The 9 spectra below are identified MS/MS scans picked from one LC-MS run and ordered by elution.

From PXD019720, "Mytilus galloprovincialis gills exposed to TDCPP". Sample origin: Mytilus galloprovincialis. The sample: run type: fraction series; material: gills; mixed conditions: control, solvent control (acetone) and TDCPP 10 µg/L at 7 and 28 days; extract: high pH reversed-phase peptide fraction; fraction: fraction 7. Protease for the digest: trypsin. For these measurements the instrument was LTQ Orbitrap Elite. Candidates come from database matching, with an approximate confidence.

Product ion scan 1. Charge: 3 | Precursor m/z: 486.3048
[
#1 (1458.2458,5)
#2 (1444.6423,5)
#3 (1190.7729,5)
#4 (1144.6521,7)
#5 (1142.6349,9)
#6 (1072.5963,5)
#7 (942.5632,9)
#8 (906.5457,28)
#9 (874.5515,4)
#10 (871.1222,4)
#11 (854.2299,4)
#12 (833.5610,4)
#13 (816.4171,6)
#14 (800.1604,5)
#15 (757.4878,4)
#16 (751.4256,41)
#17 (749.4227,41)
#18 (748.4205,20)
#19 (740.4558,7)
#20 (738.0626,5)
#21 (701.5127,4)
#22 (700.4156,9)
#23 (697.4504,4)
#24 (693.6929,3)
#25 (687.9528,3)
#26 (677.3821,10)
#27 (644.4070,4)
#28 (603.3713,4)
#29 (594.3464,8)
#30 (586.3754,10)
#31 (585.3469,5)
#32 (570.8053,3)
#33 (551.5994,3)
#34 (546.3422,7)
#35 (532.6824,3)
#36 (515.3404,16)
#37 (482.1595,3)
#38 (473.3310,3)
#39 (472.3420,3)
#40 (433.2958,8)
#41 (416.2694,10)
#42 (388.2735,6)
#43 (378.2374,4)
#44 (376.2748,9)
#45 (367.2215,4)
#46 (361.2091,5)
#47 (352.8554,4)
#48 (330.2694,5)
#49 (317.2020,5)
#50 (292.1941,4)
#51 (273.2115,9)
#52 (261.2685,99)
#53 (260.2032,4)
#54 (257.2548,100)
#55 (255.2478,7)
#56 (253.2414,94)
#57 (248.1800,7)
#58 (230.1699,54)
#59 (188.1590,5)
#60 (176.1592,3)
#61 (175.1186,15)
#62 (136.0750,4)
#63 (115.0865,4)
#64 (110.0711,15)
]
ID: (tmt)-SVVANPQK(tmt)R
Confidence in the match: highly likely, 90%
Modified residues: a TMT 6/10/11-plex tag on the N-terminus and a TMT 6/10/11-plex tag on K8
Elemental formula: C58[13C]8H115N17[15N]2O17
Calculated mass: 1455.8927 Da
Mass error: -0.1 ppm
Share of listed intensity explained: 18%
Stretches of unproven order: P6-K8
Ions assigned: {"175.1186": "y1", "230.1699": "whole tag", "317.2020": "b1", "388.2735": "a2", "416.2694": "b2", "515.3404": "b3", "586.3754": "b4", "700.4156": "b5", "740.4558": "y4-17", "757.4878": "y4", "942.5632": "y6"}

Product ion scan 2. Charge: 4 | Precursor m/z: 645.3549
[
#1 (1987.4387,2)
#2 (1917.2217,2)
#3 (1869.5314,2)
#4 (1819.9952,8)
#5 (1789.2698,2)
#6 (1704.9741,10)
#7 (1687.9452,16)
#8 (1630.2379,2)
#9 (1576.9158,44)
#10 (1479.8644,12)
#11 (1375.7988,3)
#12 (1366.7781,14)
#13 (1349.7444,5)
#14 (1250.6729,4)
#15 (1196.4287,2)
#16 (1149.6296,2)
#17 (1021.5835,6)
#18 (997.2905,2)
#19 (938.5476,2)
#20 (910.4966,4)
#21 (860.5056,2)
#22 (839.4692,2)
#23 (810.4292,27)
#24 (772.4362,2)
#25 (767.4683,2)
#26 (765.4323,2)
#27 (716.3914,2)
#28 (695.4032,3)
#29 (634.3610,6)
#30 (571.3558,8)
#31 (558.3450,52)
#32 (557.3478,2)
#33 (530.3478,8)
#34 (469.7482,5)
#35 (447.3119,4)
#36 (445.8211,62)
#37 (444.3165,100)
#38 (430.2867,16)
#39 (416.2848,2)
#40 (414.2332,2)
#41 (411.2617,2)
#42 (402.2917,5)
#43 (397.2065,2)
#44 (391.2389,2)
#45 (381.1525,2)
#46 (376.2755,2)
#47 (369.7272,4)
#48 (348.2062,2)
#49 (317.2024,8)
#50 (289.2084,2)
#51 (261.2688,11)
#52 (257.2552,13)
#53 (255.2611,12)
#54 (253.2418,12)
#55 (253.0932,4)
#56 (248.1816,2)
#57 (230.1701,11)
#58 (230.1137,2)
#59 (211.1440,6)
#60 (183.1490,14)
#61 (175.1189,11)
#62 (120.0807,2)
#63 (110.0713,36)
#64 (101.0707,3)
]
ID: (tmt)-SIQHDQPIVTQM(ox)VERPTVVR
Confidence in the match: highly likely, 90%
Modified residues: a TMT 6/10/11-plex tag on the N-terminus and oxidation on M12
Elemental formula: C108[13C]4H189N32[15N]O34S
Calculated mass: 2577.3900 Da
Mass error: +0.2 ppm
Share of listed intensity explained: 48%
Stretches of unproven order: I8-R15, P16-V19
Ions assigned: {"101.0707": "immonium Q", "110.0713": "immonium H", "175.1189": "y1", "230.1701": "whole tag", "289.2084": "a1", "317.2024": "b1", "348.2062": "b4^2+", "381.1525": "int(QHD)", "397.2065": "b5-17^2+", "402.2917": "a2", "411.2617": "int(PIVT)", "430.2867": "b2", "469.7482": "b6^2+", "530.3478": "a3", "558.3450": "b3", "571.3558": "y5", "695.4032": "b4", "772.4362": "y13^2+", "810.4292": "b5", "839.4692": "y7-17", "938.5476": "y8-17", "1366.7781": "y12-64", "1479.8644": "y13-64", "1576.9158": "y14-64", "1704.9741": "y15-64", "1819.9952": "y16-64"}

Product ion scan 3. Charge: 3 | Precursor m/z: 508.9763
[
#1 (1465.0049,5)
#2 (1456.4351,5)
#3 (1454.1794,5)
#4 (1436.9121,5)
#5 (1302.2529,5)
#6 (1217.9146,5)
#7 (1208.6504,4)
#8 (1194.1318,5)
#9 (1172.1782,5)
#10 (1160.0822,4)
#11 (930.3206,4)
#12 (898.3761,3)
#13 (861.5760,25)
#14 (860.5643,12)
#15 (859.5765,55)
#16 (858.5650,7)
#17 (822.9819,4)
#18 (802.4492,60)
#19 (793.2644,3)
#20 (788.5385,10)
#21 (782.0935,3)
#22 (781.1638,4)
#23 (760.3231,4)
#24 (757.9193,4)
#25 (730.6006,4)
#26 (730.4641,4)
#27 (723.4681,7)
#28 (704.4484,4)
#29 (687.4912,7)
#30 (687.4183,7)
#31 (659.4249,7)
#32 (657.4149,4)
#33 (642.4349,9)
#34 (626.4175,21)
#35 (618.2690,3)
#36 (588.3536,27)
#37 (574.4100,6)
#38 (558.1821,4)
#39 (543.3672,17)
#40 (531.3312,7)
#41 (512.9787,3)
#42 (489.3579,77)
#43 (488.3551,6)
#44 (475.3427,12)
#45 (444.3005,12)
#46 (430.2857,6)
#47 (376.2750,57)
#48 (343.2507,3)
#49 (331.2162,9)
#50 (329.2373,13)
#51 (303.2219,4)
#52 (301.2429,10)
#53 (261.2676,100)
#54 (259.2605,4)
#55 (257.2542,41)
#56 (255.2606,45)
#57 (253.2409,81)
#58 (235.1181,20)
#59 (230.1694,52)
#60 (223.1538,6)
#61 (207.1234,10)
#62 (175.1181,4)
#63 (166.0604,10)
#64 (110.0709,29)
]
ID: (tmt)-VTTGVDPHIK(tmt)
Confidence in the match: almost certain, 99%
Modified residues: a TMT 6/10/11-plex tag on the N-terminus and a TMT 6/10/11-plex tag on K10
Elemental formula: C63[13C]8H119N15[15N]2O19
Calculated mass: 1523.9077 Da
Mass error: -0.4 ppm
Share of listed intensity explained: 38%
Stretches of unproven order: none
Ions assigned: {"110.0709": "immonium H", "230.1694": "whole tag", "301.2429": "a1", "329.2373": "b1", "376.2750": "y1", "430.2857": "b2", "489.3579": "y2", "531.3312": "b3", "588.3536": "b4", "626.4175": "y3", "659.4249": "a5", "687.4183": "b5", "723.4681": "y4", "802.4492": "b6"}

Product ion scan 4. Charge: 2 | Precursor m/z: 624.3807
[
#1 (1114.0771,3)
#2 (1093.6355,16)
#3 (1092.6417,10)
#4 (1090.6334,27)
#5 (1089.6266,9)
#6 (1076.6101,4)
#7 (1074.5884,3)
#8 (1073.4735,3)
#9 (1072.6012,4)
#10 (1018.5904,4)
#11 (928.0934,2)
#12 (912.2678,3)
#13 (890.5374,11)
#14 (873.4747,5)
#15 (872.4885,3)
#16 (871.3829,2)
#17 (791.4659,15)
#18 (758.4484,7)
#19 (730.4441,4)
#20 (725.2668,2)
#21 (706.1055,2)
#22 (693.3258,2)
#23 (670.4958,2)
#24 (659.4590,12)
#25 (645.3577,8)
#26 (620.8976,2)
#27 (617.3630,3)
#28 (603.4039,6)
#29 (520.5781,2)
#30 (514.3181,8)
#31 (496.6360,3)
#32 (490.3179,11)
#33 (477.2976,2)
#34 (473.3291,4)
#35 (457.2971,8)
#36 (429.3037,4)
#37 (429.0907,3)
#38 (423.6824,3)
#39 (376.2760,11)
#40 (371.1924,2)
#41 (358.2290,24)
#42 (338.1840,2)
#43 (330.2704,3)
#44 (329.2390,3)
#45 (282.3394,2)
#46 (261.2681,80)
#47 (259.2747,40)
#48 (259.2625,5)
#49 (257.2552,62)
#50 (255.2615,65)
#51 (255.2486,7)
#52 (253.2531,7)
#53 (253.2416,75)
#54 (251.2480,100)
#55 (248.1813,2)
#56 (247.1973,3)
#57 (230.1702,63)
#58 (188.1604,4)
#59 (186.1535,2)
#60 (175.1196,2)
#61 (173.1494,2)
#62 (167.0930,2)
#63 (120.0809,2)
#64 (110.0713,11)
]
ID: (tmt)-QVGMLNK(tmt)
Confidence in the match: highly likely, 90%
Modified residues: a TMT 6/10/11-plex tag on the N-terminus and a TMT 6/10/11-plex tag on K7
Elemental formula: C49[13C]8H100N12[15N]2O14S
Calculated mass: 1246.7473 Da
Mass error: -0.4 ppm
Share of listed intensity explained: 23%
Stretches of unproven order: none
Ions assigned: {"230.1702": "whole tag", "358.2290": "b1", "376.2760": "y1", "429.3037": "a2", "457.2971": "b2", "490.3179": "y2", "514.3181": "b3", "603.4039": "y3", "617.3630": "a4", "645.3577": "b4", "730.4441": "a5", "758.4484": "b5", "791.4659": "y5", "872.4885": "b6", "890.5374": "y6"}

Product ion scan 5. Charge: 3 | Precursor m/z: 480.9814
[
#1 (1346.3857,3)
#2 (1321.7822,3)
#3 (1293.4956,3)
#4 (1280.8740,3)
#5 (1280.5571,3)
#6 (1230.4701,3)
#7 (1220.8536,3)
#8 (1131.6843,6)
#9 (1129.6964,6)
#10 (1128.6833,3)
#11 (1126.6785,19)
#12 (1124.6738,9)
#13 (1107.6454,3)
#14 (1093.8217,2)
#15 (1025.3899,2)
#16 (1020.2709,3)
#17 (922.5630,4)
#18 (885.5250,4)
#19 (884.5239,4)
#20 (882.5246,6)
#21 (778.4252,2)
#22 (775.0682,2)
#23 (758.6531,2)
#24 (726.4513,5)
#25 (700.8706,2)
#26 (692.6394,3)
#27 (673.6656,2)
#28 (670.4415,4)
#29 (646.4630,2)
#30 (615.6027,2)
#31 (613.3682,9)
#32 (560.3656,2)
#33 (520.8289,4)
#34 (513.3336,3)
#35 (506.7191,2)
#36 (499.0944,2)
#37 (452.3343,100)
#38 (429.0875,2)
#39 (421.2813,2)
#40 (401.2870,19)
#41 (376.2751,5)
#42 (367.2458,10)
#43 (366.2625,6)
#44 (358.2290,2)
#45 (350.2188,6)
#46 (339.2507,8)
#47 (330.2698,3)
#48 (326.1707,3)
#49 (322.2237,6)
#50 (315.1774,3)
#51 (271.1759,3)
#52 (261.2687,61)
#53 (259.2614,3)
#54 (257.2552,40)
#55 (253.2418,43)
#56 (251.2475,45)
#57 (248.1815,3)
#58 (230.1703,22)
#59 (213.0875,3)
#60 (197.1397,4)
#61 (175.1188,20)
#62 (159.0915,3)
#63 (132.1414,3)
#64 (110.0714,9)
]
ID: (tmt)-QK(tmt)LPDLIR
Confidence in the match: highly likely, 90%
Modified residues: a TMT 6/10/11-plex tag on the N-terminus and a TMT 6/10/11-plex tag on K2
Elemental formula: C60[13C]8H119N15[15N]2O16
Calculated mass: 1439.9230 Da
Mass error: -0.4 ppm
Share of listed intensity explained: 15%
Stretches of unproven order: P4-D5
Ions assigned: {"175.1188": "y1", "230.1703": "whole tag", "271.1759": "y2-17", "358.2290": "b1", "401.2870": "y3", "520.8289": "b5^2+", "613.3682": "y5", "726.4513": "y6"}

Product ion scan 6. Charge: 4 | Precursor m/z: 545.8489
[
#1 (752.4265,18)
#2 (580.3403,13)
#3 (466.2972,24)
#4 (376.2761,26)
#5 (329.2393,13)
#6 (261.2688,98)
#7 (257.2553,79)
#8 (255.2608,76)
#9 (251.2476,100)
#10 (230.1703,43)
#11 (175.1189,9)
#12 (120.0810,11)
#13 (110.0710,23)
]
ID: (tmt)-VHNATVILAEGLK(tmt)K(tmt)
Confidence in the match: highly likely, 90%
Modified residues: a TMT 6/10/11-plex tag on the N-terminus, a TMT 6/10/11-plex tag on K13 and a TMT 6/10/11-plex tag on K14
Elemental formula: C91[13C]12H177N22[15N]3O25
Calculated mass: 2179.3661 Da
Mass error: +0.2 ppm
Share of listed intensity explained: 30%
Stretches of unproven order: A4-T5, V6-K13
Ions assigned: {"110.0710": "immonium H", "230.1703": "whole tag", "329.2393": "b1", "376.2761": "y1", "466.2972": "b2", "580.3403": "b3", "752.4265": "b5"}

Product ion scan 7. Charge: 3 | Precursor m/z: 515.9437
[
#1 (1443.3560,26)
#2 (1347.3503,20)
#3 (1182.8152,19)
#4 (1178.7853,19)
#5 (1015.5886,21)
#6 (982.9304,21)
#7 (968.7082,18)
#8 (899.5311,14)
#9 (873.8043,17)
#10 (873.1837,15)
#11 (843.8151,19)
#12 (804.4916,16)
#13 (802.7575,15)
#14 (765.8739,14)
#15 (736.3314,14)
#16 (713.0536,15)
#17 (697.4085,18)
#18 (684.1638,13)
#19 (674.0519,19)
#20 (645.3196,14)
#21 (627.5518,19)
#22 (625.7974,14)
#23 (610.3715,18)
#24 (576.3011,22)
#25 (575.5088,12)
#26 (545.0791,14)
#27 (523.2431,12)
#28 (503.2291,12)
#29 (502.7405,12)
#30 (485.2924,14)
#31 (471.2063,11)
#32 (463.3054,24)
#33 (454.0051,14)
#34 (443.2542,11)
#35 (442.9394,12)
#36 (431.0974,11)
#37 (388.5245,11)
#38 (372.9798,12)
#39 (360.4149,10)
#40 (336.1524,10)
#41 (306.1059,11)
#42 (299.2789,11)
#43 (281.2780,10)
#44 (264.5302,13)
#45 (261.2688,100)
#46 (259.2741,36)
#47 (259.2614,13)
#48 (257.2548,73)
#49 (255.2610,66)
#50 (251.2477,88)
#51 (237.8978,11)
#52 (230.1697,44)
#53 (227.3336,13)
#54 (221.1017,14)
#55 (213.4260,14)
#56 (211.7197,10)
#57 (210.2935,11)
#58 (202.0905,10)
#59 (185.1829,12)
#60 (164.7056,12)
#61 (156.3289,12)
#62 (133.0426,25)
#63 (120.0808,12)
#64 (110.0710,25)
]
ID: (tmt)-SVC(cam)C(cam)LSFSK(tmt)
Confidence in the match: highly likely, 90%
Modified residues: a TMT 6/10/11-plex tag on the N-terminus, carbamidomethylation on C3, carbamidomethylation on C4 and a TMT 6/10/11-plex tag on K9
Elemental formula: C61[13C]8H114N14[15N]2O19S2
Calculated mass: 1544.8097 Da
Mass error: -0.3 ppm
Share of listed intensity explained: 14%
Stretches of unproven order: S1-C3, S8-K9
Ions assigned: {"120.0808": "immonium F", "133.0426": "immonium C(cam)", "230.1697": "whole tag", "463.3054": "y2", "576.3011": "b3", "610.3715": "y3", "697.4085": "y4", "736.3314": "b4"}

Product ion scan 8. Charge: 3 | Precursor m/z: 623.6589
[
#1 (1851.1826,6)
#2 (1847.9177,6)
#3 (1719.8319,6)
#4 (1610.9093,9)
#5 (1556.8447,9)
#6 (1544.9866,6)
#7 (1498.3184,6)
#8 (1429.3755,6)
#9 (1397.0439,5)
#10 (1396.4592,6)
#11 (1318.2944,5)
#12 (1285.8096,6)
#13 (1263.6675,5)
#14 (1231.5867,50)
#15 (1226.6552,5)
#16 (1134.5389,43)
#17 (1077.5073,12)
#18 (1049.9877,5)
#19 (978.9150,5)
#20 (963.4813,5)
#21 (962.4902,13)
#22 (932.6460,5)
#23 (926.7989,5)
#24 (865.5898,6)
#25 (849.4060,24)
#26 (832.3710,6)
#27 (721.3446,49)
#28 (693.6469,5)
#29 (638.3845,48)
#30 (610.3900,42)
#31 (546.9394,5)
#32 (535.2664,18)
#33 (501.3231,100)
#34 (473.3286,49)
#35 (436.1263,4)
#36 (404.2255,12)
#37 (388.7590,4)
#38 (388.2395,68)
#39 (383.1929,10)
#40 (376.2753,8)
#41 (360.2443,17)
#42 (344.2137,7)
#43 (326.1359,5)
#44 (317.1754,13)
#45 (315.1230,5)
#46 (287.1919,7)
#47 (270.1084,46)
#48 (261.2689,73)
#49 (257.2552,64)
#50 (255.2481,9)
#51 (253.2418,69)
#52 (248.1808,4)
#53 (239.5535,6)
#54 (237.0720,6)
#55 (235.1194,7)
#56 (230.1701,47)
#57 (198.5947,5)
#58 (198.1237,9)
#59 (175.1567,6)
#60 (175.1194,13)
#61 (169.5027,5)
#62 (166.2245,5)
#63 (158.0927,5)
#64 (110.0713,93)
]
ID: (tmt)-GTIHPGDLQWMTAGR
Confidence in the match: almost certain, 99%
Modified residues: a TMT 6/10/11-plex tag on the N-terminus
Elemental formula: C79[13C]4H130N23[15N]O23S
Calculated mass: 1867.9566 Da
Mass error: -0.9 ppm
Share of listed intensity explained: 64%
Stretches of unproven order: T12-G14
Ions assigned: {"110.0713": "immonium H", "158.0927": "y1-17", "175.1194": "y1", "230.1701": "whole tag", "235.1194": "int(HP)", "270.1084": "int(PGD)", "287.1919": "b1", "360.2443": "a2", "383.1929": "int(PGDL)", "388.2395": "b2", "404.2255": "y4", "473.3286": "a3", "501.3231": "b3", "535.2664": "y5", "610.3900": "a4", "638.3845": "b4", "721.3446": "y6", "832.3710": "y7-17", "849.4060": "y7", "962.4902": "y8", "1077.5073": "y9", "1134.5389": "y10", "1231.5867": "y11"}

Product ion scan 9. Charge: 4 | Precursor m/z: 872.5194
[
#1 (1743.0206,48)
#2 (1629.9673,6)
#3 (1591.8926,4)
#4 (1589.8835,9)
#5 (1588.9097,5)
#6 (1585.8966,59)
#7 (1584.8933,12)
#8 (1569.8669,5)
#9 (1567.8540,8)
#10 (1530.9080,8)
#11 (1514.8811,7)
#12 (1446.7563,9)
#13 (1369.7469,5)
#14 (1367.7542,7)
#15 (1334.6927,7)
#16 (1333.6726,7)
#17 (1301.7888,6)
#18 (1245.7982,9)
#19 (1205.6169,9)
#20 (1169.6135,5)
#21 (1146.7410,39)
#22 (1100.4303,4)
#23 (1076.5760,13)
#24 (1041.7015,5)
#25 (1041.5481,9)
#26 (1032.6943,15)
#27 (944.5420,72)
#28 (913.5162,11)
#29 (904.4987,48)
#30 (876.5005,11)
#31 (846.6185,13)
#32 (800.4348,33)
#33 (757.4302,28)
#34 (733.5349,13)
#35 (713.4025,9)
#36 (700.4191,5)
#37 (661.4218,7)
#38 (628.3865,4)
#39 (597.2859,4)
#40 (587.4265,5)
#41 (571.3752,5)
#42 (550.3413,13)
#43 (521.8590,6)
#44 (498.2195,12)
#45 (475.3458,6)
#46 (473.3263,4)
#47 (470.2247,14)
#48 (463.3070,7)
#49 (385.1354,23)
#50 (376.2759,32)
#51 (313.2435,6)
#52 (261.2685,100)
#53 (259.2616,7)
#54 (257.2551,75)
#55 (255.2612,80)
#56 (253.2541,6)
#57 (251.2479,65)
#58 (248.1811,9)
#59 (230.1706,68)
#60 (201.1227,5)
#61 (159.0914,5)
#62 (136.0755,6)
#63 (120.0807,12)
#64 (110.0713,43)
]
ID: (tmt)-K(tmt)ILLDSTTAEVTLENVK(tmt)PGEWVK(tmt)
Confidence in the match: highly likely, 90%
Modified residues: a TMT 6/10/11-plex tag on the N-terminus, a TMT 6/10/11-plex tag on K1, a TMT 6/10/11-plex tag on K17 and a TMT 6/10/11-plex tag on K23
Elemental formula: C148[13C]16H272N32[15N]4O45
Calculated mass: 3486.0520 Da
Mass error: -1.0 ppm
Share of listed intensity explained: 19%
Stretches of unproven order: I2-D5, S6-E10, T12-E14, N15-V16, P18-E20
Ions assigned: {"159.0914": "immonium W", "230.1706": "whole tag", "376.2759": "y1", "475.3458": "y2", "587.4265": "b1", "661.4218": "y3", "944.5420": "y6", "1041.7015": "b5", "1301.7888": "y7", "1514.8811": "y9", "1530.9080": "b10", "1629.9673": "b11"}